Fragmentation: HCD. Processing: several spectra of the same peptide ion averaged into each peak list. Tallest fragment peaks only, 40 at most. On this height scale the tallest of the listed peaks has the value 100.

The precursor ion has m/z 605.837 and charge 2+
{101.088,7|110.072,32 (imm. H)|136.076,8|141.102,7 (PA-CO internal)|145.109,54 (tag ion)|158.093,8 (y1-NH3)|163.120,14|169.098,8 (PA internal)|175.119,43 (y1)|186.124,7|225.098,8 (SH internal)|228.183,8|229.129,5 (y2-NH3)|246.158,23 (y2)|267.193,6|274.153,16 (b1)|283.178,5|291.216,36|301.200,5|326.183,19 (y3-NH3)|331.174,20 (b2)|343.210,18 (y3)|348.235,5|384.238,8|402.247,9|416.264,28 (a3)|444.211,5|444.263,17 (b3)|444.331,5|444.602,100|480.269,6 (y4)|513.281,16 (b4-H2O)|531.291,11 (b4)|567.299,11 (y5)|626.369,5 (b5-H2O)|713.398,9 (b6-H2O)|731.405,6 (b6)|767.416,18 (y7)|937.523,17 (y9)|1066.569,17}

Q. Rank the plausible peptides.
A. (+144.10)-EGISISHPAR
Estimated confidence: confident, 99%
Also possible: none in contention

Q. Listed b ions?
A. b1, b2, b3, b4 and b6.